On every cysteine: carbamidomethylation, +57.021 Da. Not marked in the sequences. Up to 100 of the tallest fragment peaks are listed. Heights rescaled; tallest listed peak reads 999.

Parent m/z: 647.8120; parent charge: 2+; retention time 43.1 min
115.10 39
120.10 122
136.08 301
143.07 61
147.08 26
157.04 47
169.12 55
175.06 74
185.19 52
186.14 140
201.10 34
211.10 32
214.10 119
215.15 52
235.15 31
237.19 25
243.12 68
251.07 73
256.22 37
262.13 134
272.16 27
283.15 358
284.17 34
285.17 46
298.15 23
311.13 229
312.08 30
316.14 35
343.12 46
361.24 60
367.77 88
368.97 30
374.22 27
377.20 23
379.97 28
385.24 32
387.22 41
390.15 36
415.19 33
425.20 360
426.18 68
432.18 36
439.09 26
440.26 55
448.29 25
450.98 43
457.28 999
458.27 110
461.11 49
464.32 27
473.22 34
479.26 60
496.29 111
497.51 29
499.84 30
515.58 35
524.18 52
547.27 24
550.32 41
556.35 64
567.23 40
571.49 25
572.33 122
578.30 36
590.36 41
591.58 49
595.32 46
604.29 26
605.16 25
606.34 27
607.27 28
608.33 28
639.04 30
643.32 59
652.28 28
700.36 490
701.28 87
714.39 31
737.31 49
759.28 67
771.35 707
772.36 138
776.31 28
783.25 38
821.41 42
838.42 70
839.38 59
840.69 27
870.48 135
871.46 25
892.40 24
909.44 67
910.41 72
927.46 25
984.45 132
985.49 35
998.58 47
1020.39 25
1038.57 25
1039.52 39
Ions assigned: y_1 at 175.06, y_4 at 457.28, y_5 at 572.33, y_6 at 643.32, y_7 at 700.36, y_8 at 771.35, y_9 at 870.48, y_10 at 984.45, b_2 at 311.13, b_3 at 425.20, b_4 at 524.18, b_5 at 595.32, b_6 at 652.28, b_8 at 838.42, y_2-H2O at 214.10, y_4-NH3 at 440.26, b_5-NH3 at 578.30, b_8-NH3 at 821.41, a_2 at 283.15, a_4 at 496.29, imm F at 120.10, b_3 isotope at 426.18, y_4 isotope at 458.27, y_7 isotope at 701.28, y_8 isotope at 772.36, y_9 isotope at 871.46, y_10 isotope at 985.49
Leading candidate: YFNVAGADPQGR
ID confidence: high, 99%
Mods: none
Calculated monoisotopic mass: 1293.6102 Da
Precursor mass error: -0.6 ppm
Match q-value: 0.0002
Precursor neutral mass: 1293.609 Da
Residues the ladder does not order: Y1-F2, P9-G11

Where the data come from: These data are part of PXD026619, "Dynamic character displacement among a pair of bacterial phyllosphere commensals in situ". The study covers Rhizobium sp. Leaf68 and Sphingomonas sp. Leaf257. The proteins underwent trypsin digestion. Note that the data were acquired on Orbitrap Fusion with HCD fragmentation. Fragments were measured at unit resolution, so match them within 0.5 m/z.